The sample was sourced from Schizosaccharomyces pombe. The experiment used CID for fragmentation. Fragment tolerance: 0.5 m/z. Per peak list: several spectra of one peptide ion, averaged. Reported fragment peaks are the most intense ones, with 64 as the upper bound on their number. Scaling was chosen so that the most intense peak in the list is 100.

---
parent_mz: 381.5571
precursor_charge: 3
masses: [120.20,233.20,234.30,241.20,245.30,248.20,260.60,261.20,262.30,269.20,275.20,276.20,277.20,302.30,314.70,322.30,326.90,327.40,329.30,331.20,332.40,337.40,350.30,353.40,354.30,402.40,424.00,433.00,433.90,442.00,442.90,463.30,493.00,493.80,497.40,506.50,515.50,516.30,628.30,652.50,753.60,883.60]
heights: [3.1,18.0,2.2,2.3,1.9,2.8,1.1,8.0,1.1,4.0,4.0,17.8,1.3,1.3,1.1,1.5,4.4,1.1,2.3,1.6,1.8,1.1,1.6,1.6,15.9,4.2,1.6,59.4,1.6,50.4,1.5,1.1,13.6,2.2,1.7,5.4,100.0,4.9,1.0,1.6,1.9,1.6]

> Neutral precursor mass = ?
Applying (m/z − 1.00728) × 3 yields 1141.649 Da.

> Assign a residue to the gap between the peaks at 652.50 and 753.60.
The gap equals 101.10 and corresponds to threonine (T), which has a residue mass of 101.05.

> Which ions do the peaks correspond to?
515.50 [y5+ or y9++]; 433.00 [y8-H2O++]; 442.00 [y8++]; 233.20 [a2+]; 261.20 [b2+]; 506.50 [y9-H2O++]; 326.90 [y6++]; 402.40 [y4+]; 120.20 [immonium F]; 753.60 [y7+]; 652.50 [y6+]; 883.60 [b8+]

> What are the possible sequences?
#1 LFETHLAALK - 99%

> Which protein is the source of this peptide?
Phosphatidylinositol 4-kinase stt4 (stt4, Q9USR3), residues 996 to 1005.